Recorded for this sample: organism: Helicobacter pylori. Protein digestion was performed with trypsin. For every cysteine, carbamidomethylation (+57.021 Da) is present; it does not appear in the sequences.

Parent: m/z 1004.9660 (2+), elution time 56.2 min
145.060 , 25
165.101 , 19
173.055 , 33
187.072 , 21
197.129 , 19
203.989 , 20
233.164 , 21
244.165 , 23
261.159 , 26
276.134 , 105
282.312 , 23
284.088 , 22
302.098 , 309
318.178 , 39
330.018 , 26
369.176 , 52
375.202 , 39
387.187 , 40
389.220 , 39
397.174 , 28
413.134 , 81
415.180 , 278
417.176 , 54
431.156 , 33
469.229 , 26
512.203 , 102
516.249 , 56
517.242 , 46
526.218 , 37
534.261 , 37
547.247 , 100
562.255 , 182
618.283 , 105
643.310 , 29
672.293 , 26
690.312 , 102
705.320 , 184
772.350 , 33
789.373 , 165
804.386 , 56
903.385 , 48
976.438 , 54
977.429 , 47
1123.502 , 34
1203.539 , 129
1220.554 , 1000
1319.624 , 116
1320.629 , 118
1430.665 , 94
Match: N(+0.98)GELFQVPFGDVSANDNGK
Confidence: 98%
Mods: deamidation on N1; Molecular formula: C87H129N23O32; Calculated mass: 2007.9174 Da; Error: +0.0 ppm; Stretches of unproven order: N1-G2, G10-D11, N15-D16, N17-K19
What each peak is:
145.06 → a2
173.06 → b2
187.07 → GE internal
197.13 → VP internal
233.16 → LF-28 internal
261.16 → LF internal
276.13 → FQ internal
284.09 → b3-18
302.10 → b3
318.18 → y3
375.20 → FQV internal
387.19 → a4
389.22 → LFQ internal
397.17 → b4-18
415.18 → b4
417.18 → PFGD internal
516.25 → PFGDV internal
534.26 → a5
547.25 → y5
562.26 → b5
618.28 → y6
672.29 → b6-18
690.31 → b6
705.32 → y7
772.35 → b7-17
789.37 → b7
804.39 → y8
976.44 → y10
977.43 → y10 M+1
1123.50 → y11
1203.54 → y12-17
1220.55 → y12
1319.62 → y13
1320.63 → y13 M+1
1430.67 → y14-17